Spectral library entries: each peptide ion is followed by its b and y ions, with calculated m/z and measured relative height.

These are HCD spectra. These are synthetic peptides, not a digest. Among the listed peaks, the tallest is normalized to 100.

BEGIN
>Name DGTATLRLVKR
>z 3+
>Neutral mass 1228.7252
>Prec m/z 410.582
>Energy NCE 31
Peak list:
173.056 ... 8 [b2]
175.119 ... 16 [y1]
274.103 ... 6 [b3]
303.214 ... 3 [y2]
336.237 ... 4 [y5²⁺]
392.779 ... 13 [y6²⁺]
402.282 ... 2 [y3]
443.303 ... 64 [y7²⁺]
478.822 ... 100 [y8²⁺]
515.366 ... 3 [y4]
529.346 ... 45 [y9²⁺]
557.856 ... 20 [y10²⁺]
END

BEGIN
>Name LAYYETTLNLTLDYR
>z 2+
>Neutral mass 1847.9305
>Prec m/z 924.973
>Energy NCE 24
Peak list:
175.119 ... 11 [y1]
185.128 ... 12 [b2]
338.182 ... 38 [y2]
348.192 ... 38 [b3]
453.209 ... 30 [y3]
511.255 ... 12 [b4]
566.293 ... 31 [y4]
640.298 ... 21 [b5]
667.341 ... 52 [y5]
741.345 ... 8 [b6]
751.380 ... 14 [y12²⁺]
780.425 ... 29 [y6]
832.912 ... 28 [y13²⁺]
842.393 ... 13 [b7]
894.468 ... 100 [y7]
955.477 ... 13 [b8]
1007.552 ... 58 [y8]
1069.520 ... 11 [b9]
1108.600 ... 55 [y9]
1182.604 ... 17 [b10]
1209.647 ... 74 [y10]
1283.652 ... 7 [b11]
1338.690 ... 57 [y11]
1501.753 ... 34 [y12]
1664.817 ... 6 [y13]
END

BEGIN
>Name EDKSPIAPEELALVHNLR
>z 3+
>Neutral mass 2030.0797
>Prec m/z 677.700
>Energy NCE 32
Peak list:
175.119 ... 21 [y1]
245.077 ... 3 [b2]
270.156 ... 20 [y4²⁺]
288.203 ... 8 [y2]
319.690 ... 14 [y5²⁺]
373.172 ... 18 [b3]
376.232 ... 15 [y6²⁺]
402.246 ... 25 [y3]
411.751 ... 10 [y7²⁺]
460.204 ... 47 [b4]
468.293 ... 12 [y8²⁺]
532.814 ... 5 [y9²⁺]
539.305 ... 83 [y4]
548.761 ... 9 [b10²⁺]
597.336 ... 3 [y10²⁺]
605.304 ... 4 [b11²⁺]
638.373 ... 100 [y5]
640.822 ... 2 [b12²⁺]
645.862 ... 91 [y11²⁺]
670.341 ... 5 [b6]
681.380 ... 63 [y12²⁺]
737.922 ... 4 [y13²⁺]
741.378 ... 33 [b7]
751.457 ... 80 [y6]
786.449 ... 61 [y14²⁺]
822.494 ... 88 [y7]
829.965 ... 19 [y15²⁺]
894.012 ... 3 [y16²⁺]
935.578 ... 37 [y8]
1064.621 ... 27 [y9]
1096.516 ... 19 [b10]
1193.664 ... 13 [y10]
1280.637 ... 5 [b12]
1290.716 ... 75 [y11]
1361.754 ... 10 [y12]
END

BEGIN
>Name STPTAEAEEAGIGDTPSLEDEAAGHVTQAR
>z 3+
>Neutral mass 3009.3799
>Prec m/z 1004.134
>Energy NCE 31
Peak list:
175.119 ... 20 [y1]
189.087 ... 9 [b2]
246.156 ... 14 [y2]
286.140 ... 6 [b3]
356.198 ... 11 [y6²⁺]
374.215 ... 23 [y3]
420.228 ... 3 [y8²⁺]
455.746 ... 3 [y9²⁺]
475.262 ... 60 [y4]
520.268 ... 11 [y10²⁺]
574.331 ... 34 [y5]
577.781 ... 6 [y11²⁺]
642.302 ... 3 [y12²⁺]
658.304 ... 6 [b7]
698.844 ... 9 [y13²⁺]
711.390 ... 26 [y6]
768.411 ... 71 [y7]
790.887 ... 100 [y15²⁺]
841.411 ... 57 [y16²⁺]
898.924 ... 11 [y17²⁺]
910.485 ... 43 [y9]
927.435 ... 57 [y18²⁺]
983.977 ... 20 [y19²⁺]
1012.488 ... 49 [y20²⁺]
1039.528 ... 49 [y10]
1048.006 ... 20 [y21²⁺]
1112.527 ... 9 [y22²⁺]
1154.555 ... 60 [y11]
1177.049 ... 6 [y23²⁺]
1212.567 ... 6 [y24²⁺]
1277.089 ... 11 [y25²⁺]
1283.597 ... 43 [y12]
1396.682 ... 14 [y13]
1483.714 ... 9 [y14]
1580.766 ... 43 [y15]
1681.814 ... 11 [y16]
1853.862 ... 11 [y18]
END

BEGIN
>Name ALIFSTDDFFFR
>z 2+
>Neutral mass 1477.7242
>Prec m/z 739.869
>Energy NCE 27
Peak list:
175.119 ... 4 [y1]
185.128 ... 46 [b2]
298.213 ... 33 [b3]
445.281 ... 6 [b4]
469.256 ... 6 [y3]
532.313 ... 4 [b5]
591.267 ... 8 [y9²⁺]
616.324 ... 8 [y4]
647.809 ... 9 [y10²⁺]
731.351 ... 15 [y5]
846.378 ... 14 [y6]
947.426 ... 30 [y7]
1034.458 ... 84 [y8]
1181.526 ... 100 [y9]
1294.610 ... 23 [y10]
END

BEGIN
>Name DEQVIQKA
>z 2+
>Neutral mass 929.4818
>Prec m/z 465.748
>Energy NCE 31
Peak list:
218.150 ... 100 [y2]
230.150 ... 4 [y4²⁺]
245.077 ... 73 [b2]
343.713 ... 2 [y6²⁺]
346.208 ... 39 [y3]
373.135 ... 79 [b3]
459.293 ... 60 [y4]
472.204 ... 25 [b4]
558.361 ... 43 [y5]
585.288 ... 3 [b5]
686.420 ... 20 [y6]
END

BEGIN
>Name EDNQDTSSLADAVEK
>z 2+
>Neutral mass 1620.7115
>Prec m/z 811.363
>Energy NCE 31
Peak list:
147.113 ... 43 [y1]
245.077 ... 24 [b2]
276.155 ... 82 [y2]
359.120 ... 21 [b3]
375.224 ... 53 [y3]
446.261 ... 72 [y4]
561.288 ... 72 [y5]
632.325 ... 89 [y6]
745.409 ... 68 [y7]
832.441 ... 99 [y8]
919.473 ... 100 [y9]
1020.521 ... 83 [y10]
1135.548 ... 94 [y11]
1263.606 ... 10 [y12]
END

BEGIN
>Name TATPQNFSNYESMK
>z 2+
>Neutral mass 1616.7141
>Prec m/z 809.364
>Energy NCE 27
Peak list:
147.113 ... 3 [y1]
173.092 ... 10 [b2]
274.140 ... 6 [b3]
278.153 ... 1 [y2]
365.185 ... 5 [y3]
494.228 ... 2 [y4]
624.272 ... 3 [y10²⁺]
657.291 ... 2 [y5]
672.798 ... 100 [y11²⁺]
723.322 ... 27 [y12²⁺]
771.334 ... 3 [y6]
858.366 ... 11 [y7]
1005.435 ... 9 [y8]
1119.478 ... 18 [y9]
1247.536 ... 3 [y10]
1344.589 ... 26 [y11]
1445.637 ... 3 [y12]
END

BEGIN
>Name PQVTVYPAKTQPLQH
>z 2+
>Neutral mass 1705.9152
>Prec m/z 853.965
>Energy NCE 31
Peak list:
156.077 ... 35 [y1]
226.119 ... 100 [b2]
284.135 ... 8 [y2]
325.187 ... 57 [b3]
426.235 ... 23 [b4]
494.272 ... 36 [y4]
510.285 ... 2 [y9²⁺]
525.303 ... 14 [b5]
591.817 ... 2 [y10²⁺]
622.331 ... 2 [y5]
688.366 ... 11 [b6]
691.875 ... 1 [y12²⁺]
723.378 ... 7 [y6]
741.409 ... 3 [y13²⁺]
785.419 ... 1 [b7]
851.473 ... 5 [y7]
856.456 ... 1 [b8]
922.510 ... 3 [y8]
984.551 ... 1 [b9]
1019.563 ... 51 [y9]
1182.627 ... 27 [y10]
1213.658 ... 5 [b11]
1281.695 ... 6 [y11]
1382.743 ... 12 [y12]
1423.794 ... 2 [b13]
1481.811 ... 6 [y13]
1551.853 ... 3 [b14]
END

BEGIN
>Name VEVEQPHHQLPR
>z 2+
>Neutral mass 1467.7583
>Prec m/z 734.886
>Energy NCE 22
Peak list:
229.118 ... 27 [b2]
272.172 ... 38 [y2]
328.187 ... 13 [b3]
385.256 ... 19 [y3]
442.746 ... 7 [y7²⁺]
457.229 ... 10 [b4]
506.775 ... 22 [y8²⁺]
513.314 ... 21 [y4]
571.297 ... 24 [y9²⁺]
585.288 ... 28 [b5]
620.831 ... 65 [y10²⁺]
650.373 ... 26 [y5]
685.352 ... 7 [y11²⁺]
787.432 ... 8 [y6]
819.400 ... 18 [b7]
884.485 ... 100 [y7]
956.458 ... 13 [b8]
1012.544 ... 8 [y8]
1084.517 ... 14 [b9]
1141.586 ... 10 [y9]
1197.601 ... 21 [b10]
1294.654 ... 5 [b11]
END

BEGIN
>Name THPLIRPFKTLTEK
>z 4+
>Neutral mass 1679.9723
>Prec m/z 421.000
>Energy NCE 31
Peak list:
147.113 ... 27 [y1]
239.114 ... 100 [b2]
245.647 ... 2 [y4²⁺]
276.155 ... 10 [y2]
296.171 ... 2 [y5²⁺]
364.222 ... 2 [b9³⁺]
377.203 ... 29 [y3]
449.251 ... 2 [b4]
481.629 ... 71 [y12³⁺]
481.782 ... 2 [b8²⁺]
490.287 ... 17 [y4]
527.315 ... 3 [y13³⁺]
545.830 ... 2 [b9²⁺]
560.330 ... 4 [y9²⁺]
591.335 ... 16 [y5]
616.872 ... 44 [y10²⁺]
673.414 ... 52 [y11²⁺]
719.430 ... 2 [y6]
721.940 ... 4 [y12²⁺]
963.551 ... 3 [y8]
END

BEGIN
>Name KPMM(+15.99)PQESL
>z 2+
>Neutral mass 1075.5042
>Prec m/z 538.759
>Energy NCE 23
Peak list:
132.102 ... 36 [y1]
219.134 ... 86 [y2]
226.155 ... 8 [b2]
357.195 ... 6 [b3]
365.175 ... 7 [b6²⁺]
429.696 ... 33 [b7²⁺]
473.212 ... 61 [b8²⁺]
504.231 ... 60 [b4]
573.288 ... 53 [y5]
720.323 ... 5 [y6]
729.342 ... 41 [b6]
851.364 ... 9 [y7]
858.385 ... 100 [b7]
945.417 ... 49 [b8]
END

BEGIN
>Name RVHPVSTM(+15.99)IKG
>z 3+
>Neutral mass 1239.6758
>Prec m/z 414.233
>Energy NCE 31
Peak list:
197.121 ... 11 [b3²⁺]
204.134 ... 18 [y2]
245.648 ... 8 [b4²⁺]
256.177 ... 9 [b2]
295.182 ... 18 [b5²⁺]
317.218 ... 3 [y3]
338.698 ... 9 [b6²⁺]
376.205 ... 3 [y7²⁺]
389.222 ... 9 [b7²⁺]
393.236 ... 100 [b3]
424.731 ... 5 [y8²⁺]
462.740 ... 5 [b8²⁺]
464.254 ... 5 [y4]
519.282 ... 3 [b9²⁺]
589.357 ... 12 [b5]
652.333 ... 17 [y6]
676.389 ... 3 [b6]
751.402 ... 8 [y7]
777.437 ... 7 [b7]
924.472 ... 7 [b8]
END